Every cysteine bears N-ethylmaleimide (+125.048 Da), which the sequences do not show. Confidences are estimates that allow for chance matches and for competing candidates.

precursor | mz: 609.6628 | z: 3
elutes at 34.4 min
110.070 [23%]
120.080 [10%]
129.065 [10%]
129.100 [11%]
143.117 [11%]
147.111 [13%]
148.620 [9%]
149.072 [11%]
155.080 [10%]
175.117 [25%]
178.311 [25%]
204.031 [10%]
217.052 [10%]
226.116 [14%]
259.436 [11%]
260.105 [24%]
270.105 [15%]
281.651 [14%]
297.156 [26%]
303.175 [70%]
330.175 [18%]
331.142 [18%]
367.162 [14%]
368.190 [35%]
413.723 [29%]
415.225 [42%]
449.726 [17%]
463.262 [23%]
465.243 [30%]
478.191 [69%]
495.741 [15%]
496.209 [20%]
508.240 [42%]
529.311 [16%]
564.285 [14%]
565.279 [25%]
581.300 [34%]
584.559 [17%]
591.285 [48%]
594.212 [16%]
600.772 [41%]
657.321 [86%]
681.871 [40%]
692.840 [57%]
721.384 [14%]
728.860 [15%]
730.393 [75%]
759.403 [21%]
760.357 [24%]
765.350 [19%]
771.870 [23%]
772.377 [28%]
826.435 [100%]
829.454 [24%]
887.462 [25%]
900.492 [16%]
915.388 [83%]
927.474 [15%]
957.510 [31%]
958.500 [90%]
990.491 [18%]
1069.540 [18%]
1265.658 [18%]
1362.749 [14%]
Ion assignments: y1 = 147.111, y4 = 529.311, y7 = 826.435, y7^2+ = 413.723, y8 = 927.474, y13 = 1362.749, y13^2+ = 681.871, y14^2+ = 730.393, b2 = 155.080, b3 = 226.116, b4 = 297.156, b5 = 368.190, b6 = 465.243, b10 = 829.454, b11 = 900.492, y1-H2O = 129.100, y3-NH3 = 415.225, y14-H2O^2+ = 721.384
Candidate: PGAAAPPPVAATPAEPERK
Match probability: 99%
Other possibilities: none in contention
PTMs: none
Precursor error: -1.1 ppm
Protein's organism: Rhodotorula toruloides
Neutral mass: 1825.967 Da
Stretches of unproven order: P1-G2, P7-A10, P13-E15, P16-R18

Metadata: The study covers Yarrowia lipolytica and Rhodotorula toruloides. For digestion, trypsin was used. The technique used to fragment the peptides was HCD.